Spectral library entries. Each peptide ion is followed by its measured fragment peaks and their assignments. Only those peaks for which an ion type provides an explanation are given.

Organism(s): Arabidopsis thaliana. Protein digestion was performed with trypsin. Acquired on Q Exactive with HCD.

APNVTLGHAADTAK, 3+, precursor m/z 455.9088
{110.071, 687} immonium H
{129.102, 889} y1-H2O
{130.086, 351} y1-NH3
{141.102, 999} a2
{147.112, 740} y1
{169.097, 456} b2
{201.123, 320} y2-NH3
{218.149, 159} y2
{311.170, 193} internal-PNV
{319.196, 436} y3
{357.182, 293} y7++
{385.693, 398} y8++
{432.229, 855} y13+++
{442.234, 239} y9++
{492.757, 585} y10++
{505.259, 299} y5
{542.289, 269} y11++
{576.297, 478} y6
{599.313, 435} y12++
{770.379, 608} y8
{883.460, 171} y9
{984.509, 310} y10
Reliability: 0.99

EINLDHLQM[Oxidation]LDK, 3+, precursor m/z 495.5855
{110.072, 470} immonium H
{129.102, 736} y1-H2O
{130.086, 375} y1-NH3
{147.112, 706} y1
{215.139, 999} a2
{225.123, 359} b2-H2O
{262.139, 347} y2
{339.165, 592} b3-H2O
{366.175, 103} internal-LDH
{375.223, 175} y3
{418.733, 182} y7-CH4SO++
{450.735, 416} y7++
{476.250, 297} y8-CH4SO++
{499.239, 85} y8-H2O++
{508.247, 641} y8++
{522.256, 203} y4
{564.786, 259} y9++
{589.807, 379} y10-CH4SO++
{613.295, 516} y10-NH3++
{621.810, 528} y10++
{650.315, 207} y5
{699.400, 205} y6-CH4SO
{763.396, 243} y6
{951.484, 77} y8-CH4SO
{1015.482, 172} y8
Reliability: 0.99

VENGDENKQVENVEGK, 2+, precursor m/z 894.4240
{129.103, 296} y1-H2O
{130.086, 74} y1-NH3
{147.113, 198} y1
{186.124, 183} y2-H2O
{201.123, 321} a2
{204.134, 999} y2
{229.118, 428} b2
{244.093, 73} internal-EN
{287.098, 75} internal-NGD
{315.166, 465} a3
{333.177, 643} y3
{343.161, 156} b3
{416.141, 77} internal-ENGD
{432.246, 235} y4
{515.211, 112} b5
{546.288, 404} y5
{637.323, 75} y11++
{644.252, 78} b6
{670.294, 72} b12-NH3++
{675.331, 435} y6
{678.808, 77} b12++
{723.352, 126} y13++
{728.344, 69} b13++
{758.299, 66} b7
{771.857, 169} y14-NH3++
{774.398, 282} y7
{780.369, 653} y14++
{835.879, 69} y15-H2O++
{836.380, 128} y15-NH3++
{844.887, 157} y15++
{845.381, 183} y15++ M+1
{868.388, 82} b8-H2O
{885.429, 260} p-H2O++
{885.917, 535} p-NH3++
{902.458, 297} y8
{996.443, 97} b9-H2O
{997.422, 109} b9-NH3
{1014.451, 254} b9
{1030.552, 215} y9
{1113.519, 243} b10
{1144.600, 218} y10
{1242.557, 207} b11
{1273.639, 185} y11
{1356.604, 127} b12
{1388.672, 74} y12
{1445.689, 112} y13
{1455.670, 140} b13
{1559.740, 95} y14
{1584.717, 161} b14
Reliability: 0.99